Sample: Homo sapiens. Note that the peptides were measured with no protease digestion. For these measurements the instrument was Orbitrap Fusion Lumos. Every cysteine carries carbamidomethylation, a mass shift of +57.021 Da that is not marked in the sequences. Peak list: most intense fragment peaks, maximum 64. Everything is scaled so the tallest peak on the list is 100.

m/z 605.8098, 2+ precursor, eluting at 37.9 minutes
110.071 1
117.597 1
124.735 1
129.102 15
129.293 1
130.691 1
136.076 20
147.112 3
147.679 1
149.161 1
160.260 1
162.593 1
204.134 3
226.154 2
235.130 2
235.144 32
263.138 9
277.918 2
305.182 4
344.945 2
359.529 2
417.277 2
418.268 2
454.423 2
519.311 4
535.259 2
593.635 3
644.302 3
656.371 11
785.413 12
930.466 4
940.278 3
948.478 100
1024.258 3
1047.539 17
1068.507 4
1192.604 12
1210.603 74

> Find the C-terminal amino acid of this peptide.
Lysine (K)

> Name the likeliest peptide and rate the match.
1) YVYEHTLTGK - 99%

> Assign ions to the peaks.
| m/z | ion |
|---|---|
| 110.071 | imm(H) |
| 129.102 | y1-H2O |
| 136.076 | imm(Y) |
| 147.112 | y1 |
| 204.134 | y2 |
| 235.144 | a2 |
| 263.138 | b2 |
| 305.182 | y3 |
| 418.268 | y4 |
| 519.311 | y5 |
| 656.371 | y6 |
| 785.413 | y7 |
| 930.466 | y8-H2O |
| 948.478 | y8 |
| 1047.539 | y9 |
| 1210.603 | precursor |

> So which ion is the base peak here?
m/z 948.478 = y8; the last 8 residues (YEHTLTGK), charge 1+.